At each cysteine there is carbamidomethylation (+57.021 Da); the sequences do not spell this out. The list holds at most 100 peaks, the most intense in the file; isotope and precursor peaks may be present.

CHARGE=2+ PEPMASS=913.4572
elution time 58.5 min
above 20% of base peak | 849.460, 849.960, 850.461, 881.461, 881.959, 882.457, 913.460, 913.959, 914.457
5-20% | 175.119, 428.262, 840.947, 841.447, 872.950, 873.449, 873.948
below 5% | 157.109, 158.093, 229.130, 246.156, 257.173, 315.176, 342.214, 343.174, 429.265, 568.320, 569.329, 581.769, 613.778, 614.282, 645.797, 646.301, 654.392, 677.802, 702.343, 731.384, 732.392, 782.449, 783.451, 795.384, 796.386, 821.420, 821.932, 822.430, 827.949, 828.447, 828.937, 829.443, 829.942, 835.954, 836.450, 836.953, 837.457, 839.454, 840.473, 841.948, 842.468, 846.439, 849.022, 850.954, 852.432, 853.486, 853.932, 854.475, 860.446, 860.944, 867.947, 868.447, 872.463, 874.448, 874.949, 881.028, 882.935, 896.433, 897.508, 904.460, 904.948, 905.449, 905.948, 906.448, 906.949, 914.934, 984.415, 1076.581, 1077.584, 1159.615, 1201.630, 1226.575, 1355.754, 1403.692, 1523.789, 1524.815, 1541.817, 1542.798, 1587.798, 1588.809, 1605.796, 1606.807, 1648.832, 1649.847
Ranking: {"RGEIM(+15.99)M(+15.99)YANQQLLAR": "90%"}
PTMs: oxidation on M5 and oxidation on M6
Theoretical neutral mass: 1824.8975 Da
Precursor error: +1.3 ppm
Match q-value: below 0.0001
Neutral mass: 1824.900 Da
Order not shown by the fragments: R1-E3, I4-M6, Y7-A8, N9-Q10
Peak assignments: p-CH4SO^2 isotope at 881.96, p-CH4SO^2 at 881.46, p-CH4SO^2 2nd isotope at 882.46, p^2 at 913.46, p^2 isotope at 913.96, p^2 2nd isotope at 914.46, y1 at 175.12, p-NH3^2 at 904.95, p-NH3^2 2nd isotope at 905.95, p-NH3^2 isotope at 905.45, p-NH3^2 3rd isotope at 906.45, y1-H2O at 157.11, b3 at 343.17, p-H2O^2 at 904.46, y9 at 1076.58, y2-NH3 at 229.13, b14-CH4SO at 1587.80, y7 at 842.47, b14-CH4SO isotope at 1588.81, y3-NH3 at 342.21, b10^2 at 613.78, y1-NH3 at 158.09, y10-CH4SO at 1159.62, a3 at 315.18, y2 at 246.16, y14-CH4SO at 1605.80, b10^2 isotope at 614.28, b11^2 at 677.80, y14-CH4SO isotope at 1606.81, b8 at 984.42, y9 isotope at 1077.58

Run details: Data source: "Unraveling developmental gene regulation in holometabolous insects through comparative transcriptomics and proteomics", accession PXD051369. The sample was taken from Bombyx mori. Recorded for this sample: material: whole animal; time: pupa, day 3 post-pupation; stage: pupa. The peptides come from proteins digested with trypsin. Spectra were recorded on Orbitrap Exploris 480 using HCD fragmentation.